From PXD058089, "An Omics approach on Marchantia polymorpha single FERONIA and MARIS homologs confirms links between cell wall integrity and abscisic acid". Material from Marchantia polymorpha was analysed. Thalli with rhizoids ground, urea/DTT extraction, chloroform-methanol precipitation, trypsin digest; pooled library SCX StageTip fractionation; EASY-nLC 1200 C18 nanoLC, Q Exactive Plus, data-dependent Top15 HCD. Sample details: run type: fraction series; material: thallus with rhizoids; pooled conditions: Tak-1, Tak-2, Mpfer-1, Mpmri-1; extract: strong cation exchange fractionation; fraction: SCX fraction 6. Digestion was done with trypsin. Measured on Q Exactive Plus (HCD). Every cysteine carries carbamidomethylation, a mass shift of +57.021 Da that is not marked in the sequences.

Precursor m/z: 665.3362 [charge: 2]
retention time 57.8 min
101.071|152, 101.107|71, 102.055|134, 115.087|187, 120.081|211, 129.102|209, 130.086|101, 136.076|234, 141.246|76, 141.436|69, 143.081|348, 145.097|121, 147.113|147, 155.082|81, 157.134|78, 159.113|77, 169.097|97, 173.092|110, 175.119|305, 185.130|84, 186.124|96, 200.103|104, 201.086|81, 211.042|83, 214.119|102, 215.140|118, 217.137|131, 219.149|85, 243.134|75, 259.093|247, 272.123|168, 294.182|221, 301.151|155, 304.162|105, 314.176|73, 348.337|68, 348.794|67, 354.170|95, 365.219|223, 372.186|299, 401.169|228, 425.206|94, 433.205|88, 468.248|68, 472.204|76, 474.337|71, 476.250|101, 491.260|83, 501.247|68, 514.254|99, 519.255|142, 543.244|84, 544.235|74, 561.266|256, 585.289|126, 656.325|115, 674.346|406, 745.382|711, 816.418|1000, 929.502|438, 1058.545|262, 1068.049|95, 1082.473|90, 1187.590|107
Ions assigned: 175.12 = y1 +R, 304.16 = y2 +E, 433.21 = y3 +E, 561.27 = y4 +Q, 674.35 = y5 +L, 745.38 = y6 +A, 816.42 = y7 +A, 929.50 = y8 +L, 1058.55 = y9 +E, 1187.59 = y10 +E, 143.08 = b2 +AA, 272.12 = b3 +E, 401.17 = b4 +E, 514.25 = b5 +L, 585.29 = b6 +A, 656.33 = b7 +A, 543.24 = y4-H2O, 544.24 = y4-NH3, 115.09 = a2, 157.13 = internal LA-CO, 173.09 = internal AE-CO, 185.13 = internal LA, 201.09 = internal AE, 215.14 = internal EL-CO, 243.13 = internal EL, 259.09 = internal EE, 101.07 = immonium Q, 102.06 = immonium E
Top candidate: AAEELAALQEER - very strong, 99%
PTMs: none
Cleavages seen: 10 of 11
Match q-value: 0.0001
Observed mass: 1328.658 Da
Order not shown by the fragments: none